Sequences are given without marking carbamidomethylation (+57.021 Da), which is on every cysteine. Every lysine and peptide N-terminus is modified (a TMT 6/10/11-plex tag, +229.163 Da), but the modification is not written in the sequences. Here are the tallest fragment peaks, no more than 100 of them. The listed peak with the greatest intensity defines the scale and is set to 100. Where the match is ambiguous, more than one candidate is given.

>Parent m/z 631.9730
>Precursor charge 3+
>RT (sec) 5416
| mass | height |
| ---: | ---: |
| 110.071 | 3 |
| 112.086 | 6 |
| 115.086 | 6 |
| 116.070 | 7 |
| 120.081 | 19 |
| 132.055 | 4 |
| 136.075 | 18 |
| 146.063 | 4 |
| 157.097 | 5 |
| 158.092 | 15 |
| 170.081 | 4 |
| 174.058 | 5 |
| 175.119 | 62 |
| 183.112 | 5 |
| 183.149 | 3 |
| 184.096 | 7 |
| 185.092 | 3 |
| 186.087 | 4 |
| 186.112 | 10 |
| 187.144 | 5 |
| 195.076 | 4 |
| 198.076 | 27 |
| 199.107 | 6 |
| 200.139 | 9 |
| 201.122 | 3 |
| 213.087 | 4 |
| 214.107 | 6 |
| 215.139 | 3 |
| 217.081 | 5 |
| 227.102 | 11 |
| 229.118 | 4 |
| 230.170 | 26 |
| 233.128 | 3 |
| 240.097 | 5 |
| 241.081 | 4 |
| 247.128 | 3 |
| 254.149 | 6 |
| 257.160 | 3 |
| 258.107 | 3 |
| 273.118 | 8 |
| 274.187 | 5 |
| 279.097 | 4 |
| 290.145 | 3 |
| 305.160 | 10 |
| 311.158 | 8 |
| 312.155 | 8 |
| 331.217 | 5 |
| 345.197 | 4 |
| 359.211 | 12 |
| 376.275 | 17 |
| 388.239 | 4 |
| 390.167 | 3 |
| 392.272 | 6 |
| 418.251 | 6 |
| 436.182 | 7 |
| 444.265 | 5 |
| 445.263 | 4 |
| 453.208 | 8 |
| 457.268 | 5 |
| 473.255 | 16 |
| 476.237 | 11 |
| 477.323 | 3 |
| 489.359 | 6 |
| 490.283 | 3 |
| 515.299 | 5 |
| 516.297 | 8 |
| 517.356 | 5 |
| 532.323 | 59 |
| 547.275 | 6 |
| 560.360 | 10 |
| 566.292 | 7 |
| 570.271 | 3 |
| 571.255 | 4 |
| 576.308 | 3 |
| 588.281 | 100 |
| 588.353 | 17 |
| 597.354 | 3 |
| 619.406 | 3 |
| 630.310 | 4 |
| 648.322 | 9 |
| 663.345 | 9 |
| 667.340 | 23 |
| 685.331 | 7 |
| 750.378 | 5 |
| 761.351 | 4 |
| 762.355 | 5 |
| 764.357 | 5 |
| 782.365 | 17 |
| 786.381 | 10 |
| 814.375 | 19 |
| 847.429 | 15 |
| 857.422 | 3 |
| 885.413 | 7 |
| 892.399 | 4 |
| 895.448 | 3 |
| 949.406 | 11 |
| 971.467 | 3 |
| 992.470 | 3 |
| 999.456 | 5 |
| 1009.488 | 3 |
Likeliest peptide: ENDPEANIDTIYDR [near certain, 99%]
Mods: only the fixed ones
Chemical formula: C77[13C]4H125N20[15N]O31
Error: +0.9 ppm
Cleavages seen: 13 of 13
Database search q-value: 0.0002
From protein: Zinc finger protein 638 (ZNF638, Q14966)
Neutral mass: 1892.897 Da
What each peak is: 112.09 = imm R-NH3 | 136.08 = imm Y | 158.09 = y1-NH3 | 175.12 = y1 | 230.17 = tag ion | 273.12 = y2-NH3 | 290.15 = y2 | 331.22 = a1 | 359.21 = b1 | 436.18 = y3-NH3 | 445.26 = a2 | 453.21 = y3 | 473.26 = b2 | 566.29 = y4 | 570.27 = b3-H2O | 571.26 = b3-NH3 | 588.28 = b3 | 667.34 = y5 | 685.33 = b4 | 764.36 = y6-H2O | 782.37 = y6 | 786.38 = a5 | 814.38 = b5 | 857.42 = a6 | 885.41 = b6 | 895.45 = y7 | 971.47 = a7 | 992.47 = y8-NH3 | 999.46 = b7 | 1009.49 = y8

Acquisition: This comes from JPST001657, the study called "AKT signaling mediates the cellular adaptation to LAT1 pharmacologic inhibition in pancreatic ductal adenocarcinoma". The sample originates from Homo sapiens. Sample details: strain: MIA PaCa-2; material: cells. The digestion used trypsin. Source instrument: Q Exactive.